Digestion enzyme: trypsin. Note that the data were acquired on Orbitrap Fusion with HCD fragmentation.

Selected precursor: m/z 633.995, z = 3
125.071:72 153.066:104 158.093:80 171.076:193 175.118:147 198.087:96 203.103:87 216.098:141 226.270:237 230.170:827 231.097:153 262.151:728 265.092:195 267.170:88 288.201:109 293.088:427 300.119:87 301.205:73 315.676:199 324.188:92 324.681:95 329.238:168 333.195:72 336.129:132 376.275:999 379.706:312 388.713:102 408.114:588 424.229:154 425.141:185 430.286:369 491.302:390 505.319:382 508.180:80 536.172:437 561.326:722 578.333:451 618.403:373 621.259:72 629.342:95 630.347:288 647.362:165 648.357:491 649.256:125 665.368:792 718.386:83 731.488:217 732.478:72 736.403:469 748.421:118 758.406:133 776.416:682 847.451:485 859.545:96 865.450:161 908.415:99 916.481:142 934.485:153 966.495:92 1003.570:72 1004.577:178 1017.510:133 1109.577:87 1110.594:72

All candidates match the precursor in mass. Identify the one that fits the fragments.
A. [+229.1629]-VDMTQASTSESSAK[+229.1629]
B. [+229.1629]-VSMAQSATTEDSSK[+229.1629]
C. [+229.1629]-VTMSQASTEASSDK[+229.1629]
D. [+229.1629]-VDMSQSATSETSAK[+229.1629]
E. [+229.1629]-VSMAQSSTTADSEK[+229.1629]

Candidate C, [+229.1629]-VTMSQASTEASSDK[+229.1629].

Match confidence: firm, 99%
Ion assignments: 198.087 -> int SQ-H2O, 203.103 -> int TE-CO, 216.098 -> int SQ, 230.170 -> tag ion, 231.097 -> int TE, 329.238 -> b1, 376.275 -> y1, 430.286 -> b2, 491.302 -> y2, 561.326 -> b3, 578.333 -> y3, 630.347 -> b4-H2O, 647.362 -> y4-H2O, 648.357 -> b4, 665.368 -> y4, 718.386 -> y5-H2O, 736.403 -> y5, 748.421 -> a5, 758.406 -> b5-H2O, 776.416 -> b5, 847.451 -> b6, 865.450 -> y6, 916.481 -> b7-H2O, 934.485 -> b7, 966.495 -> y7